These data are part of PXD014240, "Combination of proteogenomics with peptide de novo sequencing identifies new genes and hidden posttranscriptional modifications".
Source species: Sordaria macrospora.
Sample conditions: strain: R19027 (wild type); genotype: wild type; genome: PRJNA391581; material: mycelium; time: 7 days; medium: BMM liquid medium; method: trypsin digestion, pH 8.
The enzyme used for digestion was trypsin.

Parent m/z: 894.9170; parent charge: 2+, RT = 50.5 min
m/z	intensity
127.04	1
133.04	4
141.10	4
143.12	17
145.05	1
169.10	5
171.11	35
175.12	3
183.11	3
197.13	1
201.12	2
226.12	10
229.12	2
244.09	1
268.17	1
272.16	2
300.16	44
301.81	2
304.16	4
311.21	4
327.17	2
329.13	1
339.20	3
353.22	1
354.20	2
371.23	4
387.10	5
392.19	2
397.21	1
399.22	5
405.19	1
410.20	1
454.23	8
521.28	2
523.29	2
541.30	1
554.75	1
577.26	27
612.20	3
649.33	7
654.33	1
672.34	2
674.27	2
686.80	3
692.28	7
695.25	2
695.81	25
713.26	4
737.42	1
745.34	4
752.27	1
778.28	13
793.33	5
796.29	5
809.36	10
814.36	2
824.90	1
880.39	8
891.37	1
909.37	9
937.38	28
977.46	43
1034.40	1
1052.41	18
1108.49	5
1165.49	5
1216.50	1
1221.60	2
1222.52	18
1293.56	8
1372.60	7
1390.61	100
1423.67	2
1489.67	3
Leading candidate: GLEVPAGLDGSTN[Deamidated]GSEER (confidence 0.99)
Formula: C72H117N21O32
Calculated monoisotopic mass: 1787.8174 Da
Precursor error: +1.2 ppm
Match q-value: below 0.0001
From protein: Uncharacterized protein (SMACR_05055, A0A8S8ZWZ1)
Organism: Sordaria macrospora
Neutral mass: 1787.819 Da
Order taken from the database: G1-L2, G10-S11, G14-E16
What each peak is: y(1) (175.12); y(2) (304.16); y(5) (577.26); y(6) (692.28); y(7) (793.33); y(9) (937.38); y(10) (1052.41); y(11) (1165.49); y(12) (1222.52); y(13) (1293.56); y(14) (1390.61); y(14)++ (695.81); y(15) (1489.67); y(15)++ (745.34); b(2) (171.11); b(3) (300.16); b(4) (399.22); b(8) (737.42); y(6)-H2O (674.27); y(10)-H2O (1034.40); y(14)-H2O (1372.60); y(14)-H2O++ (686.80); a(2) (143.12); a(3) (272.16); a(4) (371.23); int PA-CO (141.10); int PA (169.10); int VP (197.13); int EV-CO (201.12); int PAG (226.12); int EV (229.12); int VPA (268.17); int PAGL (339.20); int EVPA (397.21); int PAGLD (454.23)